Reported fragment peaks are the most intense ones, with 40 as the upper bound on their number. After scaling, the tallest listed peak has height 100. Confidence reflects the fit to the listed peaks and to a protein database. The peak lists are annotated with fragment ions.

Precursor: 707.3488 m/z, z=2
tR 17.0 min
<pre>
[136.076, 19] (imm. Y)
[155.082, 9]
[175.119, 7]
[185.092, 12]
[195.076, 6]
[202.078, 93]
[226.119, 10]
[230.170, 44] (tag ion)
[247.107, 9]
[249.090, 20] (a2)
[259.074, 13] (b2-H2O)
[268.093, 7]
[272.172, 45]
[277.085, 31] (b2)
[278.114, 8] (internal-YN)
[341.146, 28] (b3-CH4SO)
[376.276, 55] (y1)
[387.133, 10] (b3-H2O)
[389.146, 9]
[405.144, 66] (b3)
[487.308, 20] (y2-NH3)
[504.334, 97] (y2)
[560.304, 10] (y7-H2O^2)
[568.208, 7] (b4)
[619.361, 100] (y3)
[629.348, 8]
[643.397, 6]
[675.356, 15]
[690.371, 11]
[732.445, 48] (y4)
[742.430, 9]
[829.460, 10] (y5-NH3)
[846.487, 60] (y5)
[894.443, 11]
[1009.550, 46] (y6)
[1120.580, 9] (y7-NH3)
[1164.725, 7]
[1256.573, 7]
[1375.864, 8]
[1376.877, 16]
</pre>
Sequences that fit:
1. M[Oxidation]EQYNIDQK[TMT6plex], probability 99%
Mods: oxidation on M1 and a TMT 6/10/11-plex tag on K9 | Elemental formula: C57[13C]4H97N14[15N]O21S | Matched intensity: 70% | Cleavages seen: 7 of 8 | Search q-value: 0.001 | Observed mass: 1412.683 Da | Stretches of unproven order: M1-E2

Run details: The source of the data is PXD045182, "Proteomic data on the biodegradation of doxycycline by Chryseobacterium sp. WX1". The sample is from Chryseobacterium sp. P567. Experimental condition: strain: WX1; material: cells; time: 24 h; medium: doxycycline degradation medium. The enzyme used for digestion was trypsin. Recorded with HCD fragmentation (instrument: Orbitrap Exploris 480).